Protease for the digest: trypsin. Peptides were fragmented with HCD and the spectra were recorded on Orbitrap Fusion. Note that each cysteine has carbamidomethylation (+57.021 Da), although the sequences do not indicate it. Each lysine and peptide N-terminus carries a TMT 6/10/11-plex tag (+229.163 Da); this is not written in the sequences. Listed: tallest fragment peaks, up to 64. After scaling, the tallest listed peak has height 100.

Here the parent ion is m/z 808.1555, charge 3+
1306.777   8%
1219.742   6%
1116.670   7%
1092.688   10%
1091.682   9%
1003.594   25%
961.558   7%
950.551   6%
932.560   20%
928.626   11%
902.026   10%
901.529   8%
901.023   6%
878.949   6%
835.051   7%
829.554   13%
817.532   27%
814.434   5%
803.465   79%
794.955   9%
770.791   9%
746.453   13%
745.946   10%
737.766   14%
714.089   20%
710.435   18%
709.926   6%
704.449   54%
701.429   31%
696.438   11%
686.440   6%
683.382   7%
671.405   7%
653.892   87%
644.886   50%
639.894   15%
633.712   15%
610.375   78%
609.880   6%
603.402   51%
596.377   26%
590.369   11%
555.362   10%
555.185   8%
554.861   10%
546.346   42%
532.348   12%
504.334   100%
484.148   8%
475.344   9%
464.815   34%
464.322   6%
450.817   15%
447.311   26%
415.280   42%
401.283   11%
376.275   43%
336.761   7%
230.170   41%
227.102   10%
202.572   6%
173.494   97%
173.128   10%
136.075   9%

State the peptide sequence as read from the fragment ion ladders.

Precursor: m/z 808.1555; charge: 3+; neutral mass: 2421.445 Da.

y ions, from the C-terminus, starting at water plus a proton (19.018):
y1 376.275: +357.257 = K(+229.16)
y2 447.311: +71.036 = A
y3 504.334: +57.023 = G
y4 603.402: +99.068 = V
y5 704.449: +101.047 = T
y6 817.532: +113.083 = L/I
y7 932.560: +115.028 = D
y8 1003.594: +71.034 = A
Gap from the last y ion to MH+: 1418.86 = a gap that this step does not resolve

In the b series, reading runs from the N-terminus and begins at a proton (1.007):
b? 829.554: +828.547 = a gap that this step does not resolve
b? 928.626: +99.072 = V
b? 1091.682: +163.056 = Y
b? 1219.742: +128.060 = Q
b? 1306.777: +87.035 = S

The complement of y 1003.594 lies 113.09 from b 1306.777: L/I

Partial sequence: [828.547 Da]VYQSLADLTVGAK. Each L may be isoleucine.

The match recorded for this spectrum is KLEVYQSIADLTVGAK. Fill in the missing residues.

828.547 = [+229.1629]-K[+229.1629]LE (calculated 828.547)
Whole peptide: calculated 2421.445 Da, measured 2421.445.

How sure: 99%
Marked peaks: Y immonium (136.075), tag ion (230.170), y1 (376.275), b3 2+ (415.280), y2 (447.311), b4 2+ (464.815), y3 (504.334), b5 2+ (546.346), y4 (603.402), b6 2+ (610.375), b7-H2O 2+ (644.886), b7 2+ (653.892), y5-H2O (686.440), b8-H2O 2+ (701.429), y5 (704.449), b8 2+ (710.435), b9 2+ (745.946), b9 2+ isotope (746.453), b10-NH3 2+ (794.955), b10 2+ (803.465), y6 (817.532), b3 (829.554), b12-H2O 2+ (901.529), b12-NH3 2+ (902.026), b4 (928.626), y7 (932.560), y8 (1003.594), b5 (1091.682), b5 isotope (1092.688), b6 (1219.742), b7 (1306.777)